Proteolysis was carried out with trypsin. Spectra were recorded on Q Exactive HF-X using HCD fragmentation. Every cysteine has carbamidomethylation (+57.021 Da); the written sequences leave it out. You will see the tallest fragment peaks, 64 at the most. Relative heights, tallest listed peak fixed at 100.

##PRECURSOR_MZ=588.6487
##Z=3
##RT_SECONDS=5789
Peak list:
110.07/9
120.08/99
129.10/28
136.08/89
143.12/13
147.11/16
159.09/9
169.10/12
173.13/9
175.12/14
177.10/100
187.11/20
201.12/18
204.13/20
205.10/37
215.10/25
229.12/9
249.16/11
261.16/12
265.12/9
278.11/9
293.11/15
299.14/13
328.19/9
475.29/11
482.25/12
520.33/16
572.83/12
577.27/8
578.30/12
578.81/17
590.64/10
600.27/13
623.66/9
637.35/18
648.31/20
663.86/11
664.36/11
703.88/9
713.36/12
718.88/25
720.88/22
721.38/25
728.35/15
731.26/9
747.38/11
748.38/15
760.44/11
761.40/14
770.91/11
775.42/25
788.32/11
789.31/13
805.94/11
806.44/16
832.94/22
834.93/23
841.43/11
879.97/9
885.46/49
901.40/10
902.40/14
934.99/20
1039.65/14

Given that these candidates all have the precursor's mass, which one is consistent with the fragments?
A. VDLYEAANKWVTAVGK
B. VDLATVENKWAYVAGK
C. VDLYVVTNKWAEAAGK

Option A. The b and y ion matches total 11 for A, 8 for B and 8 for C.

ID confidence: very high
Identified fragments:
129.10 → y1-H2O
136.08 → imm. Y
147.11 → y1
159.09 → imm. W
187.11 → a2
204.13 → y2
215.10 → b2
328.19 → b3
475.29 → y5
572.83 → y11(2+)
637.35 → y12(2+)
718.88 → y13(2+)
760.44 → y7
775.42 → y14(2+)
832.94 → y15(2+)
Probable co-eluting peptide: GRWPGSSLYYEVEILSHDNK [z=4] - y2 261.16, y5 600.27, y6 713.36, b7 728.35, b8 841.43